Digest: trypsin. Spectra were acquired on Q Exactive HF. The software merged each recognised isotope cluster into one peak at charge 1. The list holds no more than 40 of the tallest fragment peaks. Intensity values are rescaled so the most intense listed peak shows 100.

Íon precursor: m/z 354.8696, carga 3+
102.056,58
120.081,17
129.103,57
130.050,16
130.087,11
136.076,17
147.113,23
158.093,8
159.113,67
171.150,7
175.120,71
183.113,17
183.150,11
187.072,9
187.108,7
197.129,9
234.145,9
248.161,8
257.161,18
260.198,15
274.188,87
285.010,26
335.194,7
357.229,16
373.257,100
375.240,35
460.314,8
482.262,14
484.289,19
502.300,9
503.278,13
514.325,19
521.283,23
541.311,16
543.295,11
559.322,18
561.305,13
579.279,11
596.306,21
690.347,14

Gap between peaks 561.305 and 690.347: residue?
Gap 129.042: glutamate (E), residue mass 129.043.

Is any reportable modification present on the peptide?
The answer is no.

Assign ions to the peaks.
y1 +R = 175.120, y2 +V = 274.188, y3 +V = 373.257, y4 +E = 502.300, y5 +G = 559.322, b3 +KFV = 375.240, b5 +EG = 561.305, b6 +E = 690.347, y1-NH3 = 158.093, y2-NH3 = 257.161, y4-H2O = 484.289, y5-H2O = 541.311, b3-H2O = 357.229, b5-H2O = 543.295, EG internal = 187.072, immonium E = 102.056, immonium F = 120.081

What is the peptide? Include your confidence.
KFVEGEVVR
Match probability: 99%

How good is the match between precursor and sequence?
The deviation from the calculated m/z of 354.8696 is 0.0 ppm.

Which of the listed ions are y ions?
y1, y2, y3, y4 and y5.